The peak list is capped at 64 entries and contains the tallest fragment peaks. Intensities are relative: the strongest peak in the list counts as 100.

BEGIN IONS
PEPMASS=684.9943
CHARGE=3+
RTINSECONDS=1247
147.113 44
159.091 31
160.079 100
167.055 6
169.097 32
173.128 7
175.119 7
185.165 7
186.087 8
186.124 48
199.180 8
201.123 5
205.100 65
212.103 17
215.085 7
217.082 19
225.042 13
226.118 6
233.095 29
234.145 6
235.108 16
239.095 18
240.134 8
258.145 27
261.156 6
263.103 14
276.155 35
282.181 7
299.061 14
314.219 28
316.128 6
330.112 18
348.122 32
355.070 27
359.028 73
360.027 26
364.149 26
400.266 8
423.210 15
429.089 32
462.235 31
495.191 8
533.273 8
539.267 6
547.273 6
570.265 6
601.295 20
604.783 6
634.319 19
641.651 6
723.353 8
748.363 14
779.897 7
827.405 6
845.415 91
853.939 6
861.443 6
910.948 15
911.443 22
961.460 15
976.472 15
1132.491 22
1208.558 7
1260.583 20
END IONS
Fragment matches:
147.113 → y1 +K
276.155 → y2 +E
462.235 → y3 +W
533.273 → y4 +A
634.319 → y5 +T
748.363 → y6 +N
845.415 → y7 +P
423.210 → y7^2
1132.491 → y10 +GDD
1260.583 → y11 +K
723.353 → y12^2 +K[Carbamidomethyl]
779.897 → y13^2 +I
910.948 → y15^2 +DF
961.460 → y16^2 +T
233.095 → b2 +MT
348.122 → b3 +D
495.191 → b4 +F
547.273 → b9^2
1208.558 → b10 +D
604.783 → b10^2
258.145 → y2-18
827.405 → y7-18
215.085 → b2-18
330.112 → b3-18
205.100 → a2
186.124 → internal KG
212.103 → internal PN
217.082 → internal TD
235.108 → internal DF-28
263.103 → internal DF
314.219 → internal K[Carbamidomethyl]K
316.128 → internal WE
364.149 → internal TDF
570.265 → internal PNTAW
159.091 → imm W
911.443 → y15^2 iso1
Candidate: MTDFIK[Carbamidomethyl]KGDDPNTAWEK (confidence 0.85) / another sequence or form (confidence 0.15)
Modifications: carbamidomethylation on K6 | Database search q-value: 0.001 | Organism: Roseburia intestinalis | Measured neutral mass: 2051.961 Da | Order not shown by the fragments: G8-D9

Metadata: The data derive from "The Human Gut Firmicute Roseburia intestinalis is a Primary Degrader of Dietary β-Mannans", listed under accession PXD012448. organism=Roseburia intestinalis L1-82. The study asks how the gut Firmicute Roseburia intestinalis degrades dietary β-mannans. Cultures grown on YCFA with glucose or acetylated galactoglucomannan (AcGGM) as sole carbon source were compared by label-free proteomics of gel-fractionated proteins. Sample details: strain: L1-82; genome: PRJNA30005; medium: YCFA with 0.5% glucose; time: mid-exponential phase. Digestion of the proteins employed trypsin. These are HCD spectra acquired on Q Exactive.